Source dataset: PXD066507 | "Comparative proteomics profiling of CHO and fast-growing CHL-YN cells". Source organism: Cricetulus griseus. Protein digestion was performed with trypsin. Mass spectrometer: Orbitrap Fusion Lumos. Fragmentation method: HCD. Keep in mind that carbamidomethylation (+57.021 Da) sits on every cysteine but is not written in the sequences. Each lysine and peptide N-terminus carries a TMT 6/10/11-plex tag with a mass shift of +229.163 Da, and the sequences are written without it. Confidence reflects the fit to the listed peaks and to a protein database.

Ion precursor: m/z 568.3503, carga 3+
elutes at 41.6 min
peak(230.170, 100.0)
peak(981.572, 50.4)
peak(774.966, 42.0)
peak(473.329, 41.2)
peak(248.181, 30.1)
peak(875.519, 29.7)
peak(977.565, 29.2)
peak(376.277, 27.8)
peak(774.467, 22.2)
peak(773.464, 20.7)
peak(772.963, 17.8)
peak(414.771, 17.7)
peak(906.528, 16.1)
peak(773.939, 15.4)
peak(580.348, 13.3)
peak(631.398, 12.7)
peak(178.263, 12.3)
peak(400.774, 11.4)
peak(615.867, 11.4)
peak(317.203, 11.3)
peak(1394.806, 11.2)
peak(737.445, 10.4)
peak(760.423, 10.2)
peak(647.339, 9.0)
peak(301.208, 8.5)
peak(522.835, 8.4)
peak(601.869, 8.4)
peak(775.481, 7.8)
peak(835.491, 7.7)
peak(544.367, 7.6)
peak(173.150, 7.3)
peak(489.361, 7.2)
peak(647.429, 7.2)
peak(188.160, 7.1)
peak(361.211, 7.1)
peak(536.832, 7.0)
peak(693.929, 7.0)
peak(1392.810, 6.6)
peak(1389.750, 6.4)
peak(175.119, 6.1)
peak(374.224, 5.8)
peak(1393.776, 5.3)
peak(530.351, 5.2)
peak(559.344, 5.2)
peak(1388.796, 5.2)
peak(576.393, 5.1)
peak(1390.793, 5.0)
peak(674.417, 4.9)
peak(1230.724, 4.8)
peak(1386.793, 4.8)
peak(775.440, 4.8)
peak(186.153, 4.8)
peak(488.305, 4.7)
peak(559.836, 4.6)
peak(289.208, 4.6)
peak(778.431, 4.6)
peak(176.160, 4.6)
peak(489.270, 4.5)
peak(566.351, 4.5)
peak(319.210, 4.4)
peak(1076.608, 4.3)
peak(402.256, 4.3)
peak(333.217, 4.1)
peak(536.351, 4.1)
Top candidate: SGPKPFSAPK - 90%
Modifications: only the fixed ones; Elemental formula: C71[13C]12H134N15[15N]3O19; Source protein: Adenylyl cyclase-associated protein (Cap1, G3HN88); Species: Cricetulus griseus; Precursor neutral mass: 1702.029 Da; Residues the ladder does not order: P3-K4, P5-F6
Ions assigned:
230.170 cleaved tag
289.208 a1
317.203 b1
374.224 b2
376.277 y1
414.771 b4++
473.329 y2
536.832 b6++
544.367 y3
580.348 b7++
615.867 b8++
631.398 y4
693.929 y9++
875.519 y6
1230.724 b8